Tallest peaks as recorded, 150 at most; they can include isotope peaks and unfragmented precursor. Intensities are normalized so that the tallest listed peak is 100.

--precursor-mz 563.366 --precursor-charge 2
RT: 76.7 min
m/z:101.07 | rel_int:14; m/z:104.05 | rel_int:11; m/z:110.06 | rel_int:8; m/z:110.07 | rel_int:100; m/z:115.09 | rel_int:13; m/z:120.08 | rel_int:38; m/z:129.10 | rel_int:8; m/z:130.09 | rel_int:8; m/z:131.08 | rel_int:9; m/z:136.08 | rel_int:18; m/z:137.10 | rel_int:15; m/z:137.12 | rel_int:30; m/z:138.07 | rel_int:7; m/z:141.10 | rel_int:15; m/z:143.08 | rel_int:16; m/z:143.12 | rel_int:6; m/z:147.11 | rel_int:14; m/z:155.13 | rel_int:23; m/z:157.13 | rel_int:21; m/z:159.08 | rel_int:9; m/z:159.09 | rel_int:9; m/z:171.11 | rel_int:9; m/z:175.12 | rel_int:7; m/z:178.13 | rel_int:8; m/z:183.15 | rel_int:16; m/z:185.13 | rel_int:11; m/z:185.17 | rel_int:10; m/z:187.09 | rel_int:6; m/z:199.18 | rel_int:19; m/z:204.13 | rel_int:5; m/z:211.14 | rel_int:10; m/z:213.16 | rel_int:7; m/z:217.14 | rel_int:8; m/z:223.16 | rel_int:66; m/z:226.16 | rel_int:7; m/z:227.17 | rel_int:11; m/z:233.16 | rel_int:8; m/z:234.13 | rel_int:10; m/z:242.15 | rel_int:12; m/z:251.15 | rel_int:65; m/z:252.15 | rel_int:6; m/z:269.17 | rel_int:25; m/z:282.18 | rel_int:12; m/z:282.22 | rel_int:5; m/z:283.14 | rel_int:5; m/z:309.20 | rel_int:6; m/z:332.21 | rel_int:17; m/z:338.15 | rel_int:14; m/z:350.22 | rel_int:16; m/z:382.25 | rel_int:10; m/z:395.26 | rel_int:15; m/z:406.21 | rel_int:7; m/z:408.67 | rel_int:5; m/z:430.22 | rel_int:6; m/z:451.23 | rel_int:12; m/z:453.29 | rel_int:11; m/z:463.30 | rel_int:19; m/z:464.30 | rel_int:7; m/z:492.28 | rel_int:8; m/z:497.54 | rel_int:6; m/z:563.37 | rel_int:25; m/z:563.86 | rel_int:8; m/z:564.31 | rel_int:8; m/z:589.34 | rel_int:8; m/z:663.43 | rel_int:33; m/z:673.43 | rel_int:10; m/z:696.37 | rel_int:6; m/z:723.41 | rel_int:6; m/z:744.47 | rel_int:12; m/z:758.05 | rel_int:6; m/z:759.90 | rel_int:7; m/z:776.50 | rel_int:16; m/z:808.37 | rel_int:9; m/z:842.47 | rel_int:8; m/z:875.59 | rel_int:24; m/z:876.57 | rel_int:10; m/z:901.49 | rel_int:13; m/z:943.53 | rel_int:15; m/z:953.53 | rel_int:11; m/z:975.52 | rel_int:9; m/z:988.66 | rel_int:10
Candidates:
* HLVLPIALNK(+8) 0.99
PTMs: a heavy SILAC label on K10 | Chemical formula: C47[13C]6H92N12[15N]2O12 | Calculated mass: 1124.7161 Da | Explained intensity: 53% | Bond coverage: 8 of 9 | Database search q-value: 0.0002 | Order not shown by the fragments: P5-I6
Marked peaks: 155.13 = y1 +K(+8); 269.17 = y2 +N; 382.25 = y3 +L; 453.29 = y4 +A; 663.43 = y6 +PI; 776.50 = y7 +L; 875.59 = y8 +V; 988.66 = y9 +L; 251.15 = b2 +HL; 350.22 = b3 +V; 463.30 = b4 +L; 673.43 = b6 +PI; 744.47 = b7 +A; 137.12 = y1-18; 252.15 = y2-17; 332.21 = b3-18; 223.16 = a2; 563.37 = precursor^2; 157.13 = internal-IA-28; 183.15 = internal-LP-28; 185.13 = internal-IA; 185.17 = internal-LV-28; 211.14 = internal-LP; 213.16 = internal-LV; 395.26 = internal-LPIA; 110.07 = imm. H; 464.30 = b4 M+1

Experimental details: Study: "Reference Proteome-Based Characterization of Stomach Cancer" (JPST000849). Material from Homo sapiens was analysed. Sample details: strain: SNU-1; material: cells; health: stomach cancer; fraction: fraction 7. Protein cleavage by trypsin. Tandem mass spectra were obtained on Q Exactive by means of HCD fragmentation.